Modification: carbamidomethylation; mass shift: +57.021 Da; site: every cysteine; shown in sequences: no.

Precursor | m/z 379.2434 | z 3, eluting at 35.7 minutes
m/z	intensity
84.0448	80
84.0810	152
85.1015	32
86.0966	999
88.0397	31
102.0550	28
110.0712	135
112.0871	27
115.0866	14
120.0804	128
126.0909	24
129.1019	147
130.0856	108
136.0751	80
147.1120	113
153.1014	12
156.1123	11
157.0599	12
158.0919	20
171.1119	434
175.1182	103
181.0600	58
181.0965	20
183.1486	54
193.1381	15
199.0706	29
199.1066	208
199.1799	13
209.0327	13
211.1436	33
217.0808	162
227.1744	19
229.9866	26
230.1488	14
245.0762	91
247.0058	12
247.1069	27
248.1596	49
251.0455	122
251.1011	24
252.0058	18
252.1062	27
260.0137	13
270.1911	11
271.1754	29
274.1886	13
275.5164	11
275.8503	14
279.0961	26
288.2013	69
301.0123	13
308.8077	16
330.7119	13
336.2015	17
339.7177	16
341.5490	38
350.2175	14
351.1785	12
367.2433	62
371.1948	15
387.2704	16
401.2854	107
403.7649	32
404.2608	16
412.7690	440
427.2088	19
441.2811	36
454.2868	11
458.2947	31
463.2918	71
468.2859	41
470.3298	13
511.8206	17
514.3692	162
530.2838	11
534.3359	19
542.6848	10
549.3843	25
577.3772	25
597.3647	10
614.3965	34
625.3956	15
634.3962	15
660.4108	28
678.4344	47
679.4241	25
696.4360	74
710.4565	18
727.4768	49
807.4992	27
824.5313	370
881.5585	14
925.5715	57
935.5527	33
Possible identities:
  IPTPLRPLTK, 0.99
Mods: none
Molecular formula: C53H94N14O13
Matched intensity: 63%
Protein match: Molybdopterin synthase sulfur carrier subunit (NITMOv2_2400, A0A0K2GCY2)
Observed mass: 1134.708 Da
Order not fixed by the main ion series: P7-L8
What each peak is: 84.0810 Imm-K-NH3, 86.0966 Imm-L/I, 112.0871 Imm-R-NH3, 129.1019 y1-H2O, 130.0856 y1-NH3, 147.1120 y1, 171.1119 int. PT-CO, 181.0965 int. PT-H2O, 183.1486 a2, 199.1066 int. PT, 211.1436 b2, 230.1488 y2-H2O, 248.1596 y2, 270.1911 int. LR, 275.5164 y7+++, 330.7119 b6-H2O++, 339.7177 b6++, 341.5490 y9+++, 367.2433 int. PLR, 403.7649 y7-H2O++, 404.2608 y7-NH3++, 412.7690 y7++, 454.2868 y8-H2O++, 458.2947 y4, 463.2918 y8++, 511.8206 y9++, 577.3772 int. PLRPL, 597.3647 y5-NH3, 614.3965 y5, 660.4108 b6-H2O, 678.4344 b6, 710.4565 y6-NH3, 727.4768 y6, 807.4992 y7-NH3, 824.5313 y7, 925.5715 y8

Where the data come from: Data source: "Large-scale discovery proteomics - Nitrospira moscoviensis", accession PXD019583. Material from Nitrospira moscoviensis was analysed. Conditions of this sample: run type: fraction series; strain: M-1; genome: NZ_CP011801.1; material: cells; medium: NOB mineral salts medium with nitrite; setting: membrane bioreactor, steady state; extract: soluble protein fraction, high pH reversed-phase fractionated; fraction: high pH fraction 8. Digestion: trypsin. The spectra were recorded on Q Exactive.